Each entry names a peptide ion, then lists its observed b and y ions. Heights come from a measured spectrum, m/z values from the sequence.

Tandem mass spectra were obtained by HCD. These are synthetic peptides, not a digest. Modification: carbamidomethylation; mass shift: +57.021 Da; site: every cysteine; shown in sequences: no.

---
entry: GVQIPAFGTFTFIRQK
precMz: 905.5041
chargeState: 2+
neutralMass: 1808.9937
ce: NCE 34
peak_list:
  - mz: 147.1128
    ab: 100
    annotation: "y1+"
  - mz: 157.0972
    ab: 220
    annotation: "b2+"
  - mz: 285.1557
    ab: 829
    annotation: "b3+"
  - mz: 398.2398
    ab: 40
    annotation: "b4+"
  - mz: 431.2725
    ab: 60
    annotation: "y3+"
  - mz: 544.3566
    ab: 30
    annotation: "y4+"
  - mz: 691.4250
    ab: 60
    annotation: "y5+"
  - mz: 706.8879
    ab: 220
    annotation: "y12++"
  - mz: 763.4299
    ab: 60
    annotation: "y13++"
  - mz: 792.4727
    ab: 40
    annotation: "y6+"
  - mz: 939.5411
    ab: 50
    annotation: "y7+"
  - mz: 1040.5887
    ab: 40
    annotation: "y8+"
  - mz: 1097.6102
    ab: 150
    annotation: "y9+"
  - mz: 1244.6786
    ab: 90
    annotation: "y10+"
  - mz: 1315.7157
    ab: 80
    annotation: "y11+"
  - mz: 1412.7686
    ab: 999
    annotation: "y12+"

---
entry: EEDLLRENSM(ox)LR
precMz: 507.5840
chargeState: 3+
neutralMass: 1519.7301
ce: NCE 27
peak_list:
  - mz: 175.1190
    ab: 20
    annotation: "y1+"
  - mz: 259.0925
    ab: 30
    annotation: "b2+"
  - mz: 261.6389
    ab: 20
    annotation: "y4++"
  - mz: 288.2030
    ab: 30
    annotation: "y2+"
  - mz: 435.2384
    ab: 30
    annotation: "y3+"
  - mz: 461.2322
    ab: 539
    annotation: "y7++"
  - mz: 517.7742
    ab: 999
    annotation: "y8++"
  - mz: 522.2704
    ab: 80
    annotation: "y4+"
  - mz: 574.3162
    ab: 260
    annotation: "y9++"
  - mz: 631.8297
    ab: 719
    annotation: "y10++"
  - mz: 636.3134
    ab: 40
    annotation: "y5+"
  - mz: 696.3510
    ab: 60
    annotation: "y11++"
  - mz: 765.3560
    ab: 40
    annotation: "y6+"

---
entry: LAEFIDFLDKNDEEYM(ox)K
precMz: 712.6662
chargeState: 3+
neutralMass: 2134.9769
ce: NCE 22
peak_list:
  - mz: 147.1128
    ab: 10
    annotation: "y1+"
  - mz: 185.1284
    ab: 529
    annotation: "b2+"
  - mz: 294.1482
    ab: 20
    annotation: "y2+"
  - mz: 314.1711
    ab: 180
    annotation: "b3+"
  - mz: 457.2115
    ab: 20
    annotation: "y3+"
  - mz: 461.2395
    ab: 80
    annotation: "b4+"
  - mz: 536.7344
    ab: 20
    annotation: "y8++"
  - mz: 574.3235
    ab: 50
    annotation: "b5+"
  - mz: 586.2542
    ab: 20
    annotation: "y4+"
  - mz: 594.2479
    ab: 30
    annotation: "y9++"
  - mz: 650.7899
    ab: 50
    annotation: "y10++"
  - mz: 689.3505
    ab: 10
    annotation: "b6+"
  - mz: 711.3510
    ab: 20
    annotation: "b12++"
  - mz: 715.2967
    ab: 40
    annotation: "y5+"
  - mz: 724.3241
    ab: 100
    annotation: "y11++"
  - mz: 775.8723
    ab: 10
    annotation: "b13++"
  - mz: 781.8376
    ab: 270
    annotation: "y12++"
  - mz: 836.4189
    ab: 10
    annotation: "b7+"
  - mz: 838.3796
    ab: 270
    annotation: "y13++"
  - mz: 911.9138
    ab: 460
    annotation: "y14++"
  - mz: 976.4351
    ab: 999
    annotation: "y15++"
  - mz: 1011.9537
    ab: 370
    annotation: "y16++"

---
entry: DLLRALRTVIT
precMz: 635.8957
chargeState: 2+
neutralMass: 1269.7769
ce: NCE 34
peak_list:
  - mz: 120.0655
    ab: 70
    annotation: "y1+"
  - mz: 229.1183
    ab: 160
    annotation: "b2+"
  - mz: 233.1496
    ab: 150
    annotation: "y2+"
  - mz: 342.2024
    ab: 30
    annotation: "b3+"
  - mz: 419.7665
    ab: 150
    annotation: "b7++"
  - mz: 465.2982
    ab: 40
    annotation: "y8++"
  - mz: 470.2903
    ab: 100
    annotation: "b8++"
  - mz: 498.3035
    ab: 70
    annotation: "b4+"
  - mz: 519.8246
    ab: 190
    annotation: "b9++"
  - mz: 521.8402
    ab: 50
    annotation: "y9++"
  - mz: 576.3666
    ab: 320
    annotation: "b10++"
  - mz: 578.3823
    ab: 999
    annotation: "y10++"
  - mz: 589.3668
    ab: 20
    annotation: "y5+"
  - mz: 682.4246
    ab: 10
    annotation: "b6+"
  - mz: 702.4509
    ab: 20
    annotation: "y6+"
  - mz: 773.4880
    ab: 40
    annotation: "y7+"

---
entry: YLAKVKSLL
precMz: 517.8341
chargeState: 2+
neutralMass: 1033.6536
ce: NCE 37
peak_list:
  - mz: 132.1019
    ab: 340
    annotation: "y1+"
  - mz: 245.1860
    ab: 200
    annotation: "y2+"
  - mz: 277.1547
    ab: 959
    annotation: "b2+"
  - mz: 332.2180
    ab: 30
    annotation: "y3+"
  - mz: 344.2418
    ab: 170
    annotation: "y6++"
  - mz: 348.1918
    ab: 150
    annotation: "b3+"
  - mz: 379.7604
    ab: 250
    annotation: "y7++"
  - mz: 395.7447
    ab: 50
    annotation: "b7++"
  - mz: 436.3024
    ab: 250
    annotation: "y8++"
  - mz: 452.2867
    ab: 50
    annotation: "b8++"
  - mz: 460.3130
    ab: 949
    annotation: "y4+"
  - mz: 476.2867
    ab: 110
    annotation: "b4+"
  - mz: 559.3813
    ab: 589
    annotation: "y5+"
  - mz: 575.3552
    ab: 310
    annotation: "b5+"
  - mz: 687.4763
    ab: 490
    annotation: "y6+"
  - mz: 703.4501
    ab: 40
    annotation: "b6+"
  - mz: 758.5134
    ab: 999
    annotation: "y7+"
  - mz: 790.4822
    ab: 130
    annotation: "b7+"
  - mz: 871.5975
    ab: 120
    annotation: "y8+"
  - mz: 903.5662
    ab: 20
    annotation: "b8+"

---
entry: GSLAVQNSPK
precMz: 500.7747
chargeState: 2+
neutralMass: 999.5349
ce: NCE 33
peak_list:
  - mz: 145.0608
    ab: 60
    annotation: "b2+"
  - mz: 147.1128
    ab: 40
    annotation: "y1+"
  - mz: 244.1656
    ab: 240
    annotation: "y2+"
  - mz: 258.1448
    ab: 210
    annotation: "b3+"
  - mz: 329.1819
    ab: 160
    annotation: "b4+"
  - mz: 331.1976
    ab: 150
    annotation: "y3+"
  - mz: 336.6874
    ab: 40
    annotation: "y6++"
  - mz: 428.7480
    ab: 20
    annotation: "y8++"
  - mz: 445.2405
    ab: 210
    annotation: "y4+"
  - mz: 573.2991
    ab: 440
    annotation: "y5+"
  - mz: 672.3675
    ab: 859
    annotation: "y6+"
  - mz: 743.4046
    ab: 999
    annotation: "y7+"
  - mz: 856.4887
    ab: 120
    annotation: "y8+"

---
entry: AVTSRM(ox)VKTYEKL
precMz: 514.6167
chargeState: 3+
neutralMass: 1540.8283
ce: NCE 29
peak_list:
  - mz: 132.1019
    ab: 180
    annotation: "y1+"
  - mz: 171.1128
    ab: 320
    annotation: "b2+"
  - mz: 258.1505
    ab: 30
    annotation: "b5++"
  - mz: 260.1969
    ab: 130
    annotation: "y2+"
  - mz: 272.1605
    ab: 20
    annotation: "b3+"
  - mz: 389.2395
    ab: 30
    annotation: "y3+"
  - mz: 391.2263
    ab: 20
    annotation: "y6++"
  - mz: 495.7737
    ab: 40
    annotation: "b9++"
  - mz: 514.2783
    ab: 60
    annotation: "y8++"
  - mz: 515.2936
    ab: 849
    annotation: "b5+"
  - mz: 552.3028
    ab: 40
    annotation: "y4+"
  - mz: 577.3054
    ab: 40
    annotation: "b10++"
  - mz: 592.3288
    ab: 20
    annotation: "y9++"
  - mz: 635.8448
    ab: 90
    annotation: "y10++"
  - mz: 641.8267
    ab: 180
    annotation: "b11++"
  - mz: 653.3505
    ab: 150
    annotation: "y5+"
  - mz: 662.3290
    ab: 30
    annotation: "b6+"
  - mz: 686.3687
    ab: 999
    annotation: "y11++"
  - mz: 705.8741
    ab: 360
    annotation: "b12++"
  - mz: 735.9029
    ab: 100
    annotation: "y12++"
  - mz: 761.3975
    ab: 90
    annotation: "b7+"
  - mz: 781.4454
    ab: 30
    annotation: "y6+"
  - mz: 889.4924
    ab: 40
    annotation: "b8+"
  - mz: 1282.6460
    ab: 10
    annotation: "b11+"

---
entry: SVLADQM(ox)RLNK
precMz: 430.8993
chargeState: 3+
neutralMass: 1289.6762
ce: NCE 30
peak_list:
  - mz: 147.1128
    ab: 240
    annotation: "y1+"
  - mz: 187.1077
    ab: 529
    annotation: "b2+"
  - mz: 261.1557
    ab: 170
    annotation: "y2+"
  - mz: 300.1918
    ab: 30
    annotation: "b3+"
  - mz: 371.2289
    ab: 120
    annotation: "b4+"
  - mz: 374.2398
    ab: 10
    annotation: "y3+"
  - mz: 403.2211
    ab: 220
    annotation: "y6++"
  - mz: 460.7346
    ab: 310
    annotation: "y7++"
  - mz: 496.2531
    ab: 709
    annotation: "y8++"
  - mz: 530.3409
    ab: 70
    annotation: "y4+"
  - mz: 552.7952
    ab: 999
    annotation: "y9++"
  - mz: 602.3293
    ab: 20
    annotation: "y10++"
  - mz: 677.3763
    ab: 80
    annotation: "y5+"
  - mz: 805.4349
    ab: 80
    annotation: "y6+"
  - mz: 920.4619
    ab: 210
    annotation: "y7+"
  - mz: 991.4990
    ab: 70
    annotation: "y8+"

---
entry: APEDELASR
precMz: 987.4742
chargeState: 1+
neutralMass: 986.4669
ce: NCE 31
peak_list:
  - mz: 175.1190
    ab: 250
    annotation: "y1+"
  - mz: 262.1510
    ab: 90
    annotation: "y2+"
  - mz: 333.1881
    ab: 70
    annotation: "y3+"
  - mz: 413.1667
    ab: 70
    annotation: "b4+"
  - mz: 446.2722
    ab: 350
    annotation: "y4+"
  - mz: 542.2093
    ab: 220
    annotation: "b5+"
  - mz: 575.3148
    ab: 999
    annotation: "y5+"
  - mz: 655.2933
    ab: 230
    annotation: "b6+"
  - mz: 690.3417
    ab: 280
    annotation: "y6+"
  - mz: 726.3304
    ab: 90
    annotation: "b7+"
  - mz: 819.3843
    ab: 130
    annotation: "y7+"

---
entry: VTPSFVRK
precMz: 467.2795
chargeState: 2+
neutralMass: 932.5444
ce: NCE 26
peak_list:
  - mz: 201.1234
    ab: 150
    annotation: "b2+"
  - mz: 367.2214
    ab: 999
    annotation: "y6++"
  - mz: 417.7452
    ab: 90
    annotation: "y7++"
  - mz: 549.3508
    ab: 40
    annotation: "y4+"
  - mz: 636.3828
    ab: 70
    annotation: "y5+"
  - mz: 733.4355
    ab: 420
    annotation: "y6+"

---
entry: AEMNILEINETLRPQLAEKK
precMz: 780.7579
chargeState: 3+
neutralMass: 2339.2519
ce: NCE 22
peak_list:
  - mz: 201.0870
    ab: 176
    annotation: "b2+"
  - mz: 446.1704
    ab: 118
    annotation: "b4+"
  - mz: 559.2545
    ab: 235
    annotation: "b5+"
  - mz: 713.9042
    ab: 118
    annotation: "y12++"
  - mz: 770.4463
    ab: 176
    annotation: "y13++"
  - mz: 834.9676
    ab: 353
    annotation: "y14++"
  - mz: 891.5096
    ab: 999
    annotation: "y15++"
  - mz: 948.0516
    ab: 176
    annotation: "y16++"
  - mz: 1005.0731
    ab: 235
    annotation: "y17++"
  - mz: 1070.5934
    ab: 176
    annotation: "y18++"